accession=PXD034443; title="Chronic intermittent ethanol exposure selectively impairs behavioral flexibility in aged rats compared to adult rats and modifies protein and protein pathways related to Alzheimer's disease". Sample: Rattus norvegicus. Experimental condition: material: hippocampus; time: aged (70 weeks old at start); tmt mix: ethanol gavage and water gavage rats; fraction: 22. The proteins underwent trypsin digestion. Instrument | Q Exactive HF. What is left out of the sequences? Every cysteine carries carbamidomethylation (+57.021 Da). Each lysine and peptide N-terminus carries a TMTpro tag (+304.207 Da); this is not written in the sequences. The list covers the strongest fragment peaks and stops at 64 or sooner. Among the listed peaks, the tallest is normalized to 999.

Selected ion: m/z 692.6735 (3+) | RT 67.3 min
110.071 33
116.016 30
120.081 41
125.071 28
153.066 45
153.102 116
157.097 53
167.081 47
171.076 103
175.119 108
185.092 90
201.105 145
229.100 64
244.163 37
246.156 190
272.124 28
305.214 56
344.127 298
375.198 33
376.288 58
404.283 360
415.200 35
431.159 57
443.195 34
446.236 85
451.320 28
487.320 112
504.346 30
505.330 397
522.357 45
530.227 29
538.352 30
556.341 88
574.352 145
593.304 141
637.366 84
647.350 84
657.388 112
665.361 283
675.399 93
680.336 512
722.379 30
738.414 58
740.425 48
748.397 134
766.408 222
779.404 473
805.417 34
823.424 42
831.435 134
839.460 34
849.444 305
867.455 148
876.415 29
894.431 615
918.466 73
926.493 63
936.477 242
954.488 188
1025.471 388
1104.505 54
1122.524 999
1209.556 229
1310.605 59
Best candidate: VTCTTSPMDVSFAEAR
How sure: 99%
Alternatives: none close
Modifications: only the fixed ones | Molecular formula: C81[13C]7H143N21[15N]2O30S2 | Mass error: -0.1 ppm | Intensity explained: 85% | Residues whose order the peaks leave open: none
Peak assignments:
175.119 y1
246.156 y2
375.198 y3
446.236 y4
593.304 y5
680.336 y6
779.404 y7
894.431 y8
1025.471 y9
1122.524 y10
1209.556 y11
1310.605 y12
404.283 b1
505.330 b2
665.361 b3
766.408 b4
867.455 b5
954.488 b6
876.415 y8-H2O
1104.505 y10-H2O
487.320 b2-H2O
647.350 b3-H2O
748.397 b4-H2O
849.444 b5-H2O
936.477 b6-H2O
376.288 a1
637.366 a3
738.414 a4
839.460 a5
926.493 a6
157.097 int(SP-CO)
167.081 int(SP-H2O)
185.092 int(SP)
201.105 int(PM-CO)
229.100 int(PM)
272.124 int(AEA)
344.127 int(PMD)
431.159 int(SPMD)
443.195 int(PMDV)
530.227 int(PMDVS)
120.081 imm(F)
305.214 intact tag